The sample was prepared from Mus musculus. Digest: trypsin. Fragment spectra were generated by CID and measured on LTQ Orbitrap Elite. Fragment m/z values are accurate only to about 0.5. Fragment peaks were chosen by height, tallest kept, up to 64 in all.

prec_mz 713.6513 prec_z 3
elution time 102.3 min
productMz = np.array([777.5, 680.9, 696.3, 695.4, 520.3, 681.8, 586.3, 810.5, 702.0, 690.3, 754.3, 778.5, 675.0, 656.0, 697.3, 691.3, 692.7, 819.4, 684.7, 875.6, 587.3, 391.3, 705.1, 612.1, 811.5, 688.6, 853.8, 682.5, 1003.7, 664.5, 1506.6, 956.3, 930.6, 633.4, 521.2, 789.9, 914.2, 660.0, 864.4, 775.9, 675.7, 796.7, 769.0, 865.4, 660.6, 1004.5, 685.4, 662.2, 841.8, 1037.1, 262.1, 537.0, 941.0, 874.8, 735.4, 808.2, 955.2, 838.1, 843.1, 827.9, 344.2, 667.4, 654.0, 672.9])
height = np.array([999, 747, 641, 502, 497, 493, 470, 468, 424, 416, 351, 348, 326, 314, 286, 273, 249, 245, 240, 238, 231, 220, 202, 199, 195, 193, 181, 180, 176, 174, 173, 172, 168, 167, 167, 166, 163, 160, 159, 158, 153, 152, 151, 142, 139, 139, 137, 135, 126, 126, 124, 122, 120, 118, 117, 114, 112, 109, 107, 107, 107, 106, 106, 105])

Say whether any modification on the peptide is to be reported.
Yes. What should be reported: phosphorylation on S8.

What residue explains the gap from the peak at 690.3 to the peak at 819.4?
The peaks are 129.1 apart, matching glutamate (E) with residue mass 129.0.

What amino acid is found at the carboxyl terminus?
R = arginine.

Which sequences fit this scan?
* DLDLEPLS[+79.9663]DLEEGLEESR (secure, 99%)

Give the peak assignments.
{"y(2)": 262.1, "b(3)": 344.2, "y(3)": 391.3, "y(4)": 520.3, "y(4) M+1": 521.2, "b(5)": 586.3, "b(5) M+1": 587.3, "b(11)-H3PO4++": 612.1, "y(5)": 633.4, "p-H3PO4+++": 680.9, "y(6)": 690.3, "b(13)-H3PO4++": 705.1, "b(13)++": 754.3, "y(13)++": 777.5, "b(14)++": 810.5, "y(7)": 819.4, "y(14)++": 841.8, "b(15)++": 874.8, "b(16)-H2O++": 930.6, "y(16)++": 956.3, "b(13)": 1506.6}

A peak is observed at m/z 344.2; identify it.
It is b(3) at m/z 344.2: the first 3 residues (DLD), charge 1+.

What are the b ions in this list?
b3, b5, b13, b14 and b15.